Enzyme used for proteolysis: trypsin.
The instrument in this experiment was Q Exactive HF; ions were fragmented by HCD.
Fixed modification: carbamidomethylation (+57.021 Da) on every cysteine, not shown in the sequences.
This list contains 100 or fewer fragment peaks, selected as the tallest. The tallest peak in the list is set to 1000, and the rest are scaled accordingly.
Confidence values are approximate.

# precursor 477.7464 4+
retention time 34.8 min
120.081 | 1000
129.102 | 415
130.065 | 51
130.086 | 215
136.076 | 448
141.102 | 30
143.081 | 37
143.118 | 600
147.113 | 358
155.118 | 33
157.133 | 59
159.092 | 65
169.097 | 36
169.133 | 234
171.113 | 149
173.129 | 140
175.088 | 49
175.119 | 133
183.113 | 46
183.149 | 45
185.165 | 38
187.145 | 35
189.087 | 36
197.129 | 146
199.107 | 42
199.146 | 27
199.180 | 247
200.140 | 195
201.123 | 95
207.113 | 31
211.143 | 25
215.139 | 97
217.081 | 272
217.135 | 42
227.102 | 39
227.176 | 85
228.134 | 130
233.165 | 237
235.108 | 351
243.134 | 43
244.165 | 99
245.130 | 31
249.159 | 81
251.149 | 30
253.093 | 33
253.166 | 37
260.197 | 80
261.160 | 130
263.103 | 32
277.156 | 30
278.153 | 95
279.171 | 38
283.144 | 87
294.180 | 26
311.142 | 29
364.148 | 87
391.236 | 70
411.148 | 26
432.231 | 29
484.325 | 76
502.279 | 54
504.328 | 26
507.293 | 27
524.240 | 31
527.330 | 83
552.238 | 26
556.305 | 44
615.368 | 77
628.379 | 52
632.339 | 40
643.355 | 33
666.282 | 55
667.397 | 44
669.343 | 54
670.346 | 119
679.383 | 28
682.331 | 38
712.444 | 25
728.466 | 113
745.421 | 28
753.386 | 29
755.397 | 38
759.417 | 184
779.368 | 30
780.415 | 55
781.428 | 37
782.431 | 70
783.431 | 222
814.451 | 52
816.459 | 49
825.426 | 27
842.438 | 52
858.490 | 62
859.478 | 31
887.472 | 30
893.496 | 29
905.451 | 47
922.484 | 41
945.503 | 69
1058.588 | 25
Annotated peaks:
147.113,y1 +K
278.153,y2 +M
432.231,y4 +PG
887.472,y8
253.093,b2 +DH
552.238,b5 +GLE
666.282,b6 +N
779.368,b7 +L
129.102,y1-H2O
130.086,y1-NH3
556.305,y10-H2O^2
670.346,y12-NH3^2
ID: DHGLENLIEGELRPGMK (90%)
Molecular formula: C81H134N24O27S
Calculated monoisotopic mass: 1906.9571 Da
Share of listed intensity explained: 15%
Bonds covered: 8 of 16
Neutral mass: 1906.956 Da